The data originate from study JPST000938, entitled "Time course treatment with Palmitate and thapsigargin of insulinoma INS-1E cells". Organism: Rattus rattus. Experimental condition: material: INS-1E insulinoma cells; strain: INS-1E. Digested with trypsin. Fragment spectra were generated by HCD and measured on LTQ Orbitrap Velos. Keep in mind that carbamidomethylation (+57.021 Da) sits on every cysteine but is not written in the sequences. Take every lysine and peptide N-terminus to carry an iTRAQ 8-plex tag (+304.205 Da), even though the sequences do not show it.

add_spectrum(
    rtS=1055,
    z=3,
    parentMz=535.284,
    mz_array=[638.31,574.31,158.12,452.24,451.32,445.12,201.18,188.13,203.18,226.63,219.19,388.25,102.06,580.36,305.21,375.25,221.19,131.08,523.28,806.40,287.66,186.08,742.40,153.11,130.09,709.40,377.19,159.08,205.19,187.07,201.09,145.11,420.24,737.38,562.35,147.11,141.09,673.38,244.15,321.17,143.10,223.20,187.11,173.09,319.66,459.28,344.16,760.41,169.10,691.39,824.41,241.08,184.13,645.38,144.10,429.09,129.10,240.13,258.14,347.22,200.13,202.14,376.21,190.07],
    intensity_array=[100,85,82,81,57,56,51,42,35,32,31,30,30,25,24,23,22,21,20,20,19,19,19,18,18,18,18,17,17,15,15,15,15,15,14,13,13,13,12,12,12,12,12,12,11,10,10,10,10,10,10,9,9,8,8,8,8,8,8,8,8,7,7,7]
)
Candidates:
1. M[+15.9949]ADVSAEEK - 99%
Monoisotopic mass: 1602.8384 Da
Intensity explained: 40%
Bonds covered: 8 of 8
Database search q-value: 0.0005
Stretches of unproven order: none
Ion assignments:
- b3, 638.31
- b3-CH4SO, 574.31
- b1, 452.24
- y1, 451.32
- immonium E, 102.06
- y2, 580.36
- cleaved tag, 305.21
- b2, 523.28
- b5-H2O, 806.40
- y3, 709.40
- b4, 737.38
- y2-H2O, 562.35
- b4-CH4SO, 673.38
- b2-CH4SO, 459.28
- b5-CH4SO, 760.41
- y3-H2O, 691.39
- b5, 824.41
- int VSA-H2O, 240.13
- int VSA, 258.14